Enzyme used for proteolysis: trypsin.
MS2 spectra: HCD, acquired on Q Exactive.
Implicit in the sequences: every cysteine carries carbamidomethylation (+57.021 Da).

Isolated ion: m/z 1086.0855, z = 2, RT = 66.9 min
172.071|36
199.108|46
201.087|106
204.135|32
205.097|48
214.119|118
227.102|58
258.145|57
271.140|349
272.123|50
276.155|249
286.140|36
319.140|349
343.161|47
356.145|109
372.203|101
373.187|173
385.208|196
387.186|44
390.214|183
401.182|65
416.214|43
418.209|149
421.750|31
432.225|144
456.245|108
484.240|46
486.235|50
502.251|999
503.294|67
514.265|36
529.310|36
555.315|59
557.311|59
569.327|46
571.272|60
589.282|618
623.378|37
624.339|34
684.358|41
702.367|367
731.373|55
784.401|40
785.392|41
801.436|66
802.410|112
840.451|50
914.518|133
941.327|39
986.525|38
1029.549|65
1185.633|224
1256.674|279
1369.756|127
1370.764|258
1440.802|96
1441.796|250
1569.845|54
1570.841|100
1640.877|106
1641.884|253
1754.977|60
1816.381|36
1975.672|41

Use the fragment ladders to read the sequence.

From precursor m/z 1086.0855 and charge 2+, the neutral mass comes to 2170.156 Da.

y ladder as read from the C-terminus, with water plus a proton (19.018) as the base:
y2 276.155: +257.137 = a gap that fits E + K, or R + T (order open)
y4 502.251: +226.096 = a gap that fits E + P (order open)
y5 589.282: +87.031 = S
y6 702.367: +113.085 = L/I
y7 801.436: +99.069 = V
y8 914.518: +113.082 = L/I
y9 1029.549: +115.031 = D
y? 1185.633: +156.084 = a gap that fits R, or G + V (order open)
y? 1256.674: +71.041 = A
y? 1369.756: +113.082 = L/I
y? 1440.802: +71.046 = A
y? 1569.845: +129.043 = E
y? 1640.877: +71.032 = A
Delta mass, final y ion to intact peptide (MH+): 530.29 = a gap, not read here

b series read N-terminus first; origin at a proton (1.007):
b2 214.119: +213.112 = a gap that fits G + R, or N + V (order open)
b3 271.140: +57.021 = G
b4 418.209: +147.069 = F
b? 731.373: +313.164 = a gap, not read here
b? 802.410: +71.037 = A
b? 986.525: +184.115 = a gap that fits A + L/I (order open)

From b 418.209, y 1640.877 and the neutral mass: 113.08 = L/I

Partial sequence: (213.112 Da)GFLAEALA(156.084 Da)DLVLS(226.096 Da)(257.137 Da). Any L could be I.

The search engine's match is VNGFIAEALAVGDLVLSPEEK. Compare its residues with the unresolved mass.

213.112 Da is VN, whose residues add up to 213.111.
156.084 Da is VG, whose residues add up to 156.090.
226.096 Da is PE, whose residues add up to 226.095.
257.137 Da is EK, whose residues add up to 257.138.
Total: 2170.152 Da calculated, 2170.156 Da from the precursor.

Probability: 0.99
Identified fragments: 276.16 = y2, 502.25 = y4, 589.28 = y5, 702.37 = y6, 801.44 = y7, 914.52 = y8, 1029.55 = y9, 1185.63 = y11, 1256.67 = y12, 1369.76 = y13, 1440.80 = y14, 1569.85 = y15, 1640.88 = y16, 214.12 = b2, 271.14 = b3, 418.21 = b4, 731.37 = b7, 802.41 = b8, 986.53 = b10, 258.15 = y2-H2O, 387.19 = y3-H2O, 484.24 = y4-H2O, 571.27 = y5-H2O, 684.36 = y6-H2O, 401.18 = b4-NH3, 514.27 = b5-NH3, 784.40 = b8-H2O, 390.21 = a4, 172.07 = NG internal, 199.11 = PE-CO internal, 201.09 = AE internal, 205.10 = GF internal, 227.10 = PE internal, 272.12 = AEA internal, 286.14 = GDL internal, 319.14 = NGF internal, 343.16 = AVGD internal, 356.15 = PEE internal, 385.21 = IAEA internal, 432.23 = NGFI internal, 1570.84 = y15 iso1